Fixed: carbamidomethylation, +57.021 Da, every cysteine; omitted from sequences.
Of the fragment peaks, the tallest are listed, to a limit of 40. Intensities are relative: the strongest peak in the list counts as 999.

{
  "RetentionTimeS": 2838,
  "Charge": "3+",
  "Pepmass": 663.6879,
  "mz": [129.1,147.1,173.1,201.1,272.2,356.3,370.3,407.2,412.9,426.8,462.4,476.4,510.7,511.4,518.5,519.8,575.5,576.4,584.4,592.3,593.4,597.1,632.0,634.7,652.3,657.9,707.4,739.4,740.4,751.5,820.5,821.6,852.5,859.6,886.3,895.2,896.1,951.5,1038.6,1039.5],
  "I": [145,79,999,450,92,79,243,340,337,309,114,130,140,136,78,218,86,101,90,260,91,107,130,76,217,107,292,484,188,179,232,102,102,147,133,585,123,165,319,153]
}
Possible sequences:
#1 SLASKDHIVSMIDGKPYK 0.99
PTMs: none; Molecular formula: C88H145N23O27S; Calculated monoisotopic mass: 1988.0401 Da; Mass error: +0.9 ppm; Bond coverage: 10 of 17; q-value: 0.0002; Stretches of unproven order: S4-H7, V9-M11, G14-K15, P16-Y17
Peaks accounted for:
* 129.1 = y(1)-H2O
* 147.1 = y(1)
* 173.1 = a(2)
* 201.1 = b(2)
* 272.2 = b(3)
* 370.3 = b(7) 2+
* 407.2 = y(3)
* 426.8 = b(8) 2+
* 476.4 = b(9) 2+ or y(8) 2+
* 510.7 = b(10)-H2O 2+ or y(9)-H2O 2+
* 518.5 = y(4)-NH3
* 519.8 = y(9) 2+ or b(10) 2+
* 576.4 = b(11)-H2O 2+
* 584.4 = b(6)-H2O
* 592.3 = y(5)
* 593.4 = y(5) iso1
* 597.1 = y(16) 3+
* 634.7 = y(17) 3+
* 657.9 = precursor-H2O 3+
* 707.4 = y(6)
* 739.4 = b(7)
* 740.4 = b(7) iso1
* 820.5 = y(7)
* 821.6 = y(7) iso1
* 852.5 = b(8)
* 859.6 = y(15) 2+
* 895.2 = y(16) 2+
* 951.5 = y(8) or b(9)
* 1038.6 = y(9) or b(10)

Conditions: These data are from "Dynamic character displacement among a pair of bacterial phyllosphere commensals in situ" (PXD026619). Species in the dataset: Rhizobium sp. Leaf68 and Sphingomonas sp. Leaf257. Peptides were generated by digestion with trypsin. Data were collected with HCD fragmentation on Orbitrap Fusion. Fragments were measured at unit resolution, so match them within 0.5 m/z.